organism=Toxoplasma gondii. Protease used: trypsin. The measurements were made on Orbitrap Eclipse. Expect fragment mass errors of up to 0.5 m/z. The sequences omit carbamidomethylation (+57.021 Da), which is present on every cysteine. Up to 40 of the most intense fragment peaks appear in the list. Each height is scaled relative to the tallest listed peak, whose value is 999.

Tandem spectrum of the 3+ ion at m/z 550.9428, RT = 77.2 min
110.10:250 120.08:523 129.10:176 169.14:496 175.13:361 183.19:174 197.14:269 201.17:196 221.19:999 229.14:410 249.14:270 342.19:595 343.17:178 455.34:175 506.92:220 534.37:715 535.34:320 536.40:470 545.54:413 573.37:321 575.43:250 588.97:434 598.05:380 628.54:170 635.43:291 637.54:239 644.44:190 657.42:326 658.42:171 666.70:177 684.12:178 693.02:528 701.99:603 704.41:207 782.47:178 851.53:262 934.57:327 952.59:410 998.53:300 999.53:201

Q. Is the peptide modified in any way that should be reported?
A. No reportable modification.

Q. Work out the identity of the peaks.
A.
175.13,y1 +R
575.43,y5
704.41,y6 +E
851.53,y7 +F
952.59,y8 +T
545.54,y9^2 +H
637.54,y11^2 +AL
701.99,y12^2 +E
249.14,b2 +TF
628.54,y11-18^2
782.47,b7-18
221.19,a2
110.10,H immonium
120.08,F immonium

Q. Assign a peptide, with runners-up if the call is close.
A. TFEALHTFETALDR
Certainty: secure, 99%

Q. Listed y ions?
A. y1, y5, y6, y7, y8, y9, y11 and y12.